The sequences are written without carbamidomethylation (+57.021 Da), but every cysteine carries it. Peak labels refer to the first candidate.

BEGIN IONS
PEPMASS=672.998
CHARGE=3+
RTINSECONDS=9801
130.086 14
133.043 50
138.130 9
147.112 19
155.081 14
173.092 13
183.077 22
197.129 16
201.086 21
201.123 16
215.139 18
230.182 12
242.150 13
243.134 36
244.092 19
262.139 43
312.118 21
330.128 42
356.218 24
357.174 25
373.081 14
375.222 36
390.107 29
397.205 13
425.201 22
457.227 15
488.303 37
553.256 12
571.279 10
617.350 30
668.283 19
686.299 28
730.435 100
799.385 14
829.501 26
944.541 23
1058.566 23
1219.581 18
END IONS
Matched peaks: 147.112 is y1 | 262.139 is y2 | 375.222 is y3 | 488.303 is y4 | 617.350 is y5 | 730.435 is y6 | 829.501 is y7 | 944.541 is y8 | 1058.566 is y9 | 201.086 is b2 | 330.128 is b3 | 571.279 is b5 | 686.299 is b6 | 799.385 is b7 | 130.086 is y1-17 | 183.077 is b2-18 | 312.118 is b3-18 | 425.201 is b4-18 | 553.256 is b5-18 | 668.283 is b6-18 | 173.092 is a2 | 215.139 is EL-28 internal | 242.150 is LQ internal | 243.134 is EL internal | 244.092 is QD internal | 356.218 is LEL internal | 357.174 is LQD internal | 390.107 is CND internal | 457.227 is DVLE internal | 133.043 is imm C(cam)
Possible identities: {"EAELQDICNDVLELLDK": "high"}
Modifications: only the fixed ones
Elemental formula: C85H141N21O33S
Bonds covered: 14 of 16
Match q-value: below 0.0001
From protein: 14-3-3 protein beta/alpha (YWHAB, P31946)
Location: 89-105
Specificity: one end was not made by the enzyme

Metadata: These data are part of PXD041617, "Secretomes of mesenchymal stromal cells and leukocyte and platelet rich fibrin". Organism: Homo sapiens. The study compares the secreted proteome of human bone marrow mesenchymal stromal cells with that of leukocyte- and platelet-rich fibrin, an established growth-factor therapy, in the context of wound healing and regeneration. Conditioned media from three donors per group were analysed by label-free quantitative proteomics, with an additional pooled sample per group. The sample: material: L-PRF conditioned medium; extract: conditioned medium, 3 kDa ultrafiltration. Enzyme: trypsin. Acquired on LTQ Orbitrap Elite with HCD.